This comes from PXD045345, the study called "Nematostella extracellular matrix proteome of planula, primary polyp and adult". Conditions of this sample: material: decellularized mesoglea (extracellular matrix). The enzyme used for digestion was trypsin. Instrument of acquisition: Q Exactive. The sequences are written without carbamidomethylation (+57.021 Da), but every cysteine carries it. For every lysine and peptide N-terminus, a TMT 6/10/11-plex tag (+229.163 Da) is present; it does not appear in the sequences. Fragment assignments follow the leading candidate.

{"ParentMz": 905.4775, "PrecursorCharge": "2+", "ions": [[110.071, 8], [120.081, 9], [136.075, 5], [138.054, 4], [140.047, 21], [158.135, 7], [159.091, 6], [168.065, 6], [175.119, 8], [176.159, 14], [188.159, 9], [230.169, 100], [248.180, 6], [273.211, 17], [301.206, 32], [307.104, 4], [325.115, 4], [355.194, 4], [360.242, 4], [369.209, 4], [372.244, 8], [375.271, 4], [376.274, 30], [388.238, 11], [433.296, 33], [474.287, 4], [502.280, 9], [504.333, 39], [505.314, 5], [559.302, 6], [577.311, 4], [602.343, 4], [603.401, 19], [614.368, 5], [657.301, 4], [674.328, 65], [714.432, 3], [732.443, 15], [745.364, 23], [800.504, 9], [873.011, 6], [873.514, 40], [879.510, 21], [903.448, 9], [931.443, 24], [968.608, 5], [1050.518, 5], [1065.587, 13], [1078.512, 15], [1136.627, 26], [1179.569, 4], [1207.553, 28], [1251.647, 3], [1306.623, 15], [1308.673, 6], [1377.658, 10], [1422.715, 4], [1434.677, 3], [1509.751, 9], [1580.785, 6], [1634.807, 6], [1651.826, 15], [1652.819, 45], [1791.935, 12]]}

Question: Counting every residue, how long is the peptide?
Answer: Residues: 13.

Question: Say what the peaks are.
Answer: 120.081: F immonium | 159.091: W immonium | 230.169: whole tag | 273.211: a1 | 301.206: b1 | 360.242: a2 | 376.274: y1 | 388.238: b2 | 433.296: y2 | 474.287: a3 | 502.280: b3 | 504.333: y3 | 559.302: b4 | 603.401: y4 | 657.301: b5-NH3 | 674.328: b5 | 714.432: y5-H2O | 732.443: y5 | 745.364: b6 | 879.510: y6 | 903.448: a7 | 931.443: b7 | 1050.518: a8 | 1065.587: y7 | 1078.512: b8 | 1136.627: y8 | 1207.553: b9 | 1251.647: y9 | 1306.623: b10 | 1308.673: y10 | 1377.658: b11 | 1422.715: y11 | 1434.677: b12 | 1509.751: y12

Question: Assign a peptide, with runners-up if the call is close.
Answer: ASNGDAWFEVAGK (prob. 99%)

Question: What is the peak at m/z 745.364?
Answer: m/z 745.364 is assigned as b6, that is, the first 6 residues (ASNGDA), charge 1+.